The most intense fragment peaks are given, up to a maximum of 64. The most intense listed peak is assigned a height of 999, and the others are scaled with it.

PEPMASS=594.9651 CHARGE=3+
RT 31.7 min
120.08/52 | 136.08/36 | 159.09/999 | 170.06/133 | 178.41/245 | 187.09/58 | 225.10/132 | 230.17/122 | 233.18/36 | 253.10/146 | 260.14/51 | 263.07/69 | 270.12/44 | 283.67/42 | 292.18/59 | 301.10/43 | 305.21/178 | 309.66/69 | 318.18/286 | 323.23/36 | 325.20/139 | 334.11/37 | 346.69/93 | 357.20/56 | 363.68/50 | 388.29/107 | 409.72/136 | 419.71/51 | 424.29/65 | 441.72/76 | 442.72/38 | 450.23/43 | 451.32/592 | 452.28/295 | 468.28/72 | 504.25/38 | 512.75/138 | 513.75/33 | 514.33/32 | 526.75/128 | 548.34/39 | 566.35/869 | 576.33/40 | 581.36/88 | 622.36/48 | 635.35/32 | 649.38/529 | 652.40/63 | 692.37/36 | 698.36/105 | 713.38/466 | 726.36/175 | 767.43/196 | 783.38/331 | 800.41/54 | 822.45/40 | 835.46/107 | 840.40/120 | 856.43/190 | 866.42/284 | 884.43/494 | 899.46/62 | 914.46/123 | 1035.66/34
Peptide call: (tmtpro)-FNC(cam)GTWM(ox)DK(tmtpro) (firm, 99%)
PTMs: a TMTpro tag on the N-terminus, carbamidomethylation on C3, oxidation on M7 and a TMTpro tag on K9
Formula: C66[13C]14H121N15[15N]4O22S2
Theoretical neutral mass: 1781.8726 Da
Precursor error: +0.5 ppm
Explained intensity: 65%
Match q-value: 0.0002
Observed mass: 1781.873 Da
Order not fixed by the main ion series: N2-C3
Fragment matches: y1 (451.32), y2 (566.35), y3 (713.38), y3²⁺ (357.20), y4 (899.46), y4²⁺ (450.23), b1 (452.28), b3 (726.36), b4 (783.38), b5 (884.43), y2-H2O (548.34), y3-CH4SO (649.38), y3-CH4SO²⁺ (325.20), y4-CH4SO (835.46), y4-NH3²⁺ (441.72), b5-H2O (866.42), a1 (424.29), a3 (698.36), a5 (856.43), internal M(ox)D (263.07), Imm-F (120.08), Imm-W (159.09), whole tag (305.21)

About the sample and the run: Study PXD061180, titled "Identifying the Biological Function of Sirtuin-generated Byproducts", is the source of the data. Sample: Homo sapiens. Enzyme: trypsin. Fragment spectra were generated by HCD and measured on Orbitrap Fusion Lumos.